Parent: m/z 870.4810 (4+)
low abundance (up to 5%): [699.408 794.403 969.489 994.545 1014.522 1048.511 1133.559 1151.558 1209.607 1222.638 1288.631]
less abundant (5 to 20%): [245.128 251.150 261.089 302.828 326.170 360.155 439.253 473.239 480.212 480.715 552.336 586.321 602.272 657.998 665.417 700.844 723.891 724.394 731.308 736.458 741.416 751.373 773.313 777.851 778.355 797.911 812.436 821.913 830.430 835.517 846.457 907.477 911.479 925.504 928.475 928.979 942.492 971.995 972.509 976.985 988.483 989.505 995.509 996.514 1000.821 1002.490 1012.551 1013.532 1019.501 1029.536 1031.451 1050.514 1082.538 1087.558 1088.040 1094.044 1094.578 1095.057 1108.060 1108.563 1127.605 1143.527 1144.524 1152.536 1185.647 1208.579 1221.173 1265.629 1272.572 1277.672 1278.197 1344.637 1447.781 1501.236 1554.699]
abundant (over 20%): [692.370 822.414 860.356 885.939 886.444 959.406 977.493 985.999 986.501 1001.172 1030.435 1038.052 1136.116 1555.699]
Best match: EMIPLDLLLAVPVPGVNIEEHLQLRQEEKR (90%)
Mods: none
Molecular formula: C155H260N42O46S
Explained intensity: 25%
Bonds covered: 8 of 29
Source protein: E3 ubiquitin-protein ligase MYCBP2 (Mycbp2, Q7TPH6)
Organism: Mus musculus
Measured neutral mass: 3477.895 Da
Marked peaks: b2 = 261.09, internal PLD = 326.17, internal IPLD = 439.25, internal PLDLL = 552.34, internal PLDLLL = 665.42, y17+++ = 692.37, y11-H2O++ = 724.39, b7-H2O = 794.40, y12++ = 797.91, y14++ = 911.48, b8 = 925.50, y17-NH3++ = 1029.54, y17++ = 1038.05, y19-NH3++ = 1127.61, y19++ = 1136.12, y20++ = 1185.65, y21++ = 1221.17, y11-H2O = 1447.78

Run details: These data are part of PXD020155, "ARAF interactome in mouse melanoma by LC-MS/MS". The origin of the sample is Mus musculus. Sample conditions: strain: NRAS-mutated mouse melanoma cells; material: cultured melanoma cells; medium: HAM F-12 with 10% fetal bovine serum; extract: anti-ARAF immunoprecipitation, on-bead tryptic digest. Protease for the digest: trypsin. The fragmentation method was HCD, and the measurements were made on Q Exactive HF-X.